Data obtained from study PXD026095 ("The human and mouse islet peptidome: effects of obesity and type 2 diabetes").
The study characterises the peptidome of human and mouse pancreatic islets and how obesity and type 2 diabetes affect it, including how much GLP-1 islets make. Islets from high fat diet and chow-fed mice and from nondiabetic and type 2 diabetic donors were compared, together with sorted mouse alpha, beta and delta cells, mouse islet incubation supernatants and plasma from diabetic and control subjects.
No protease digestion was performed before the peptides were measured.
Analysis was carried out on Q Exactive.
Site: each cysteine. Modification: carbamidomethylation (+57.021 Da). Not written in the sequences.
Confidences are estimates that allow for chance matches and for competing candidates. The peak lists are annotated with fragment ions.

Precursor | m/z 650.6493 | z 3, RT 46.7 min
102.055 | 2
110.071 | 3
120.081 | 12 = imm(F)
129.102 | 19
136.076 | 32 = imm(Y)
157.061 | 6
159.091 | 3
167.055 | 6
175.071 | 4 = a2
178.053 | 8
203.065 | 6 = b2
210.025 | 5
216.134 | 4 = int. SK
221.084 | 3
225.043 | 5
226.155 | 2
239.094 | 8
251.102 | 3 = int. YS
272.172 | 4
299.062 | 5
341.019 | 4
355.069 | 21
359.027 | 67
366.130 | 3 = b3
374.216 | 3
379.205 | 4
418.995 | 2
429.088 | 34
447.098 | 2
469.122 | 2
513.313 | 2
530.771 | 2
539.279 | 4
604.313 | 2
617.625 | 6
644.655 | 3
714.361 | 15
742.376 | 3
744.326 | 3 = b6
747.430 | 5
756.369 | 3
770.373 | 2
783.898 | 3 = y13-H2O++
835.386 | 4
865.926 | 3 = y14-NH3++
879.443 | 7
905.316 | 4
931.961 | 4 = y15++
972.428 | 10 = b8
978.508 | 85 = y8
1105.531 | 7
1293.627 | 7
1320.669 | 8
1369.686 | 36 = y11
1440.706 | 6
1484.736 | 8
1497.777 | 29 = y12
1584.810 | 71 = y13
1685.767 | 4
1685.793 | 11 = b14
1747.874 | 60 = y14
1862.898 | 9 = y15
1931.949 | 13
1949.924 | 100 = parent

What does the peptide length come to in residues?
It has 16 residues.

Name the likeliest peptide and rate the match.
SDYSKYLDSRRAQDFV
Estimated confidence: secure, 99%

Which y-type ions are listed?
y8, y11, y12, y13, y14 and y15.

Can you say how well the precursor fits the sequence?
The expected m/z is 650.6499, making the error -0.9 ppm.

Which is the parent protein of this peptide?
Pro-glucagon (GCG, P01275, Homo sapiens), residues 60 to 75 (other genes whose proteins hold it: 1).